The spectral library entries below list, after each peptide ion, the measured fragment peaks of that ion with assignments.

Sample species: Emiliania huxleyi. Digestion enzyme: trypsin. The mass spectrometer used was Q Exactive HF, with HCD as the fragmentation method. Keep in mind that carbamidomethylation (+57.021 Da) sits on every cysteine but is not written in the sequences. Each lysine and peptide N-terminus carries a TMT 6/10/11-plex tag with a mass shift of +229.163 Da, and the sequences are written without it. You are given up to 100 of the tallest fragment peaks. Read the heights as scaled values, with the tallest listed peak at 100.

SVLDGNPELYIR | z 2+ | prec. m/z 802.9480
```
100.104[2]
110.072[2]
112.087[3] imm. R-17
115.087[6]
116.071[7]
119.050[2]
119.320[2]
120.081[3]
136.076[20] imm. Y
156.113[9]
158.093[11] y_1-17
158.859[2]
171.076[2]
172.072[2] int(GN)
173.150[13]
175.119[50] y_1
175.156[2]
176.160[8]
186.153[13]
187.072[2]
188.160[11]
190.098[2]
199.108[13] int(PE-28)
212.104[1] int(NP)
227.103[34] int(PE)
229.167[5]
230.170[100] cleaved tag
247.197[3]
248.181[6]
249.160[15] int(LY-28)
263.681[1]
271.176[10] y_2-17
277.155[10] int(LY)
284.125[2]
287.100[2] int(DGN)
287.192[5]
288.204[6] y_2
289.208[26] a_1
294.182[1]
299.192[8]
301.244[2]
303.545[6]
315.259[2]
316.096[2]
316.199[3]
317.192[2]
317.202[58] b_1
324.120[2]
329.240[3]
330.235[2]
331.218[5]
340.187[16] int(PEL)
358.230[3]
359.213[8]
370.266[2]
376.277[11]
381.142[2]
388.276[19] a_2
398.260[10] b_2-18
416.271[35] b_2
430.251[9]
434.241[7] y_3-17
451.267[3] y_3
471.312[2]
475.256[2]
494.226[2]
501.360[3] a_3
503.251[3] int(PELY)
511.253[2]
512.763[5]
529.355[20] b_3
543.335[7]
558.344[3]
564.351[28] y_4
600.358[2]
616.334[2] int(PELYI)
629.293[2]
634.367[11]
644.382[49] b_4
657.487[2]
674.315[2]
687.386[2]
701.404[8] b_5
734.253[2]
787.453[3] a_6
790.447[7] y_6
797.435[2] b_6-18
815.447[34] b_6
887.463[2] y_7-17
912.502[2] b_7
937.393[2]
961.511[56] y_8
1013.550[2] a_8
1041.541[8] b_8
1076.535[5] y_9
1375.721[2]
1408.320[4]
1408.403[4]
1449.763[2]
1450.761[3]
```
Confidence in the match: high, 99%

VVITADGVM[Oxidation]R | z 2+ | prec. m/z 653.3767
```
100.087[2]
110.072[2]
112.087[3] imm. R-17
115.087[5]
116.071[4]
120.081[7]
133.043[1]
136.076[11]
141.102[1]
143.118[2]
153.066[1]
157.109[3] y_1-18
158.093[10] y_1-17
159.076[1]
173.150[7]
175.119[32] y_1
175.156[2]
176.160[5]
181.061[1]
183.113[2]
185.092[3]
186.153[7]
188.160[10]
198.124[2]
201.087[2]
206.093[2]
217.119[1]
224.103[2]
226.119[8]
229.167[3]
230.170[100] cleaved tag
237.168[2]
240.135[2]
241.130[5]
244.093[2] int(ADG)
247.197[3]
248.181[7]
258.156[2] y_2-64
259.197[2]
273.213[4]
274.187[6]
287.192[9]
299.140[3]
301.208[3]
301.244[18] a_1
315.259[1]
317.202[2]
321.156[2]
328.235[1]
329.239[26] b_1
331.218[3]
343.255[1]
345.198[3]
359.213[1]
360.199[2]
365.238[3]
372.281[6]
375.273[1]
376.276[20]
379.209[3]
389.182[3]
393.234[4]
397.220[2]
400.276[5]
400.312[3] a_2
414.246[35] y_4-64
414.292[1]
428.307[17] b_2
447.313[2]
452.271[1]
473.329[10]
478.245[2] y_4
478.286[2]
480.266[7]
487.272[7]
489.360[2]
513.396[2] a_3
541.391[8] b_3
544.367[2]
551.339[3]
561.272[4]
561.324[2]
565.318[2]
579.334[7]
621.375[13] parent-64^2+
642.440[3] b_4
726.357[3]
804.446[2]
814.443[2] y_8-64
828.504[7] b_6
879.471[2]
885.524[5] b_7
912.457[1]
913.510[4] y_9-64
956.599[2]
1084.614[2]
1085.617[2]
1086.626[2]
1147.557[1]
1148.560[1]
```
Confidence in the match: high, 98%

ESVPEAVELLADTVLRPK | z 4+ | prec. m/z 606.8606
```
102.056[8] imm. E
120.081[36]
133.086[3]
136.076[27]
143.118[16] int(AV-28)
157.134[5] int(LA-28)
159.092[4]
166.087[7]
169.134[6] int(VP-28)
171.113[8] int(AV)
173.129[8] int(TV-28)
183.149[4]
185.129[6] int(LA)
186.153[4]
188.160[4]
197.129[11] int(VP)
199.108[15] int(PE-28)
199.181[9] int(LL-28)
201.124[13] int(TV)
215.139[15] int(EL-28)
225.124[4] int(EL-18)
227.103[40] int(PE)
227.176[4] int(LL)
229.119[19] int(VE)
230.171[75] cleaved tag
243.134[8] int(EL)
248.181[19]
253.166[5]
260.144[4]
267.135[3]
270.109[5] int(ADT-18)
277.119[4]
288.119[6] int(ADT)
298.140[26] int(PEA)
300.156[6] int(EAV)
301.208[4]
315.219[4] y_3^2+
316.151[3] int(DTV)
321.687[7]
331.218[3] a_1
338.208[3]
342.246[5]
348.716[8]
351.190[3]
359.213[12] b_1
369.178[4]
371.761[6] y_4^2+
372.245[6]
376.276[29] y_1
377.239[7]
386.208[10]
386.261[3]
407.730[5]
418.251[4] a_2
421.296[5] y_5^2+
421.727[39]
428.234[6] b_2-18
446.245[36] b_2
449.806[6]
462.814[4] y_6-18^2+
464.271[4]
470.310[4] int(TVLR)
471.261[9]
471.819[77] y_6^2+
473.329[61] y_2
476.307[9]
489.361[4]
515.304[4]
517.319[19] a_3
519.281[8]
526.251[4] int(PEAVE)
527.303[11] b_3-18
529.333[19] y_7^2+
545.314[100] b_3
560.398[3]
564.851[54] y_8^2+
577.356[4]
599.371[12]
612.407[7] y_3-17
621.393[55] y_9^2+
656.373[4]
672.429[9]
677.935[22] y_10^2+
689.387[3]
703.434[3]
725.486[5] y_4-17
733.451[3] y_11-18^2+
733.952[5] y_11-18^2+ isotope
742.457[13] y_11^2+
743.414[4] a_5
771.409[41] b_5
788.515[3]
795.493[14]
842.447[47] b_6
942.631[4] y_6
958.557[7]
1057.658[4] y_7
1070.556[6] b_8
1086.660[4]
1128.695[4] y_8
```
Confidence in the match: high, 99%

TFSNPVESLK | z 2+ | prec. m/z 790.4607
```
119.313[1]
120.081[2] imm. F
136.076[3]
169.134[7] int(PV-28)
173.150[15]
175.157[3]
176.160[6]
186.153[10]
188.160[7]
195.077[1]
197.129[2] int(PV)
199.072[1]
221.160[1]
229.119[1] int(VE)
229.167[5]
230.170[100] cleaved tag
248.181[5]
259.197[2]
266.151[1]
287.192[13]
303.223[13] a_1
313.208[6]
326.171[4] int(PVE)
331.218[29] b_1
376.276[49] y_1
395.193[1]
406.265[2]
413.204[1] int(PVES)
414.291[1]
434.261[2]
450.292[11] a_2
460.276[5] b_2-18
478.286[15] b_2
489.360[10] y_2
491.304[1]
537.324[6] a_3
547.308[4] b_3-18
565.319[18] b_3
576.393[26] y_3
607.342[1]
616.331[2]
634.340[4]
651.366[10] a_4
661.352[7] b_4-18
662.334[1] b_4-17
672.391[1]
679.362[30] b_4
687.427[3] y_4-18
705.434[11] y_4
747.436[1]
776.414[2] b_5
781.452[2] parent-18^2+
810.414[1]
847.487[4] a_6
875.482[6] b_6
891.963[1]
895.945[1]
901.557[23] y_6
958.074[1]
976.531[2] a_7
1004.524[7] b_7
1015.600[2] y_7
1091.560[3] b_8
1102.633[4] y_8
1383.457[1]
1410.255[2]
1410.359[6]
1424.791[2]
1529.889[1]
1536.773[1]
1541.883[1]
```
Confidence in the match: high, 99%